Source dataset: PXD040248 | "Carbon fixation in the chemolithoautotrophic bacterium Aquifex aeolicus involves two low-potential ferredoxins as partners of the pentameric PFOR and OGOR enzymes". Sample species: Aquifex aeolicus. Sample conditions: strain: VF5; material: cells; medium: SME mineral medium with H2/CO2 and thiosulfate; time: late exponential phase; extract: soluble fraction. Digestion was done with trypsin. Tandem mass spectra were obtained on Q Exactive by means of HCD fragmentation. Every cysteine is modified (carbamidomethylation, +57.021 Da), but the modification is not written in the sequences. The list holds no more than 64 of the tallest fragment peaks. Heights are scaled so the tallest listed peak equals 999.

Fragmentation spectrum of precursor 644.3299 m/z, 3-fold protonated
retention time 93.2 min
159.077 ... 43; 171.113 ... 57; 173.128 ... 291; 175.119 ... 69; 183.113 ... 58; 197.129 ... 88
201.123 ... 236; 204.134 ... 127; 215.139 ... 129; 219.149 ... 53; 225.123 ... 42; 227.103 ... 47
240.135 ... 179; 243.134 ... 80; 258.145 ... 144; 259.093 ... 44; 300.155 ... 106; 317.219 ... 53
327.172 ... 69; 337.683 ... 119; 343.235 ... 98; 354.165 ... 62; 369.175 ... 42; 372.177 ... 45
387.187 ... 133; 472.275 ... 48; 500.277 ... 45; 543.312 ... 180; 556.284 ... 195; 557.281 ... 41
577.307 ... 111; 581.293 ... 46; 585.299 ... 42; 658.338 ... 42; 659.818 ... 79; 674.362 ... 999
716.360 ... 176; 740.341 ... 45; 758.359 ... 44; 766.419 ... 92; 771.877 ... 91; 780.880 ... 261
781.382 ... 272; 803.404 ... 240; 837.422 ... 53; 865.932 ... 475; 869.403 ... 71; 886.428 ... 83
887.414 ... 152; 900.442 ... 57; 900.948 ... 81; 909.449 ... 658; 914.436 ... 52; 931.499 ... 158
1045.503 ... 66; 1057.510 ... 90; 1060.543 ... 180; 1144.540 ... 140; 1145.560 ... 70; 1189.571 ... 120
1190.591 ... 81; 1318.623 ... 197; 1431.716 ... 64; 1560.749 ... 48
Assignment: ISGIEIEEEKEPPTGFR
Estimated confidence: 99%
PTMs: none | Theoretical neutral mass: 1929.9684 Da | Intensity explained: 71% | Protein: Glutamate synthase small subunit gltD (gltD, O67845) | Protein positions: 139-155 | Measured neutral mass: 1929.968 Da | Residues whose order the peaks leave open: P13-F16
Peak assignments:
159.077 ... 43 "internal TG"; 171.113 ... 57 "internal GI"; 173.128 ... 291 "a2"; 175.119 ... 69 "y1"; 183.113 ... 58 "b2-H2O"; 197.129 ... 88 "unknown"
201.123 ... 236 "b2"; 204.134 ... 127 "unknown"; 215.139 ... 129 "unknown"; 219.149 ... 53 "unknown"; 225.123 ... 42 "unknown"; 227.103 ... 47 "internal EP"
240.135 ... 179 "b3-H2O"; 243.134 ... 80 "unknown"; 258.145 ... 144 "b3"; 259.093 ... 44 "internal EE"; 300.155 ... 106 "internal GIE"; 317.219 ... 53 "unknown"
327.172 ... 69 "unknown"; 337.683 ... 119 "y6^2"; 343.235 ... 98 "unknown"; 354.165 ... 62 "unknown"; 369.175 ... 42 "internal EEK-H2O"; 372.177 ... 45 "unknown"
387.187 ... 133 "internal EEK"; 472.275 ... 48 "unknown"; 500.277 ... 45 "unknown"; 543.312 ... 180 "unknown"; 556.284 ... 195 "b10-NH3^2"; 557.281 ... 41 "unknown"
577.307 ... 111 "y5"; 581.293 ... 46 "unknown"; 585.299 ... 42 "unknown"; 658.338 ... 42 "unknown"; 659.818 ... 79 "y11^2"; 674.362 ... 999 "y6"
716.360 ... 176 "y12^2"; 740.341 ... 45 "unknown"; 758.359 ... 44 "unknown"; 766.419 ... 92 "unknown"; 771.877 ... 91 "y13-H2O^2"; 780.880 ... 261 "y13^2"
781.382 ... 272 "y13^2+i"; 803.404 ... 240 "y7"; 837.422 ... 53 "y14^2"; 865.932 ... 475 "y15^2"; 869.403 ... 71 "unknown"; 886.428 ... 83 "unknown"
887.414 ... 152 "unknown"; 900.442 ... 57 "y16-H2O^2"; 900.948 ... 81 "y16-H2O^2+i"; 909.449 ... 658 "y16^2"; 914.436 ... 52 "unknown"; 931.499 ... 158 "y8"
1045.503 ... 66 "unknown"; 1057.510 ... 90 "unknown"; 1060.543 ... 180 "y9"; 1144.540 ... 140 "unknown"; 1145.560 ... 70 "unknown"; 1189.571 ... 120 "unknown"
1190.591 ... 81 "unknown"; 1318.623 ... 197 "y11"; 1431.716 ... 64 "y12"; 1560.749 ... 48 "y13"
Probably mixed in: EIEQVATISANNDPEIGK, 3+, precursor 643.33. Ions: y2 204.134, b2 243.134, y3 317.219, b3 372.177, y5 543.312, y6 658.338, y8 886.428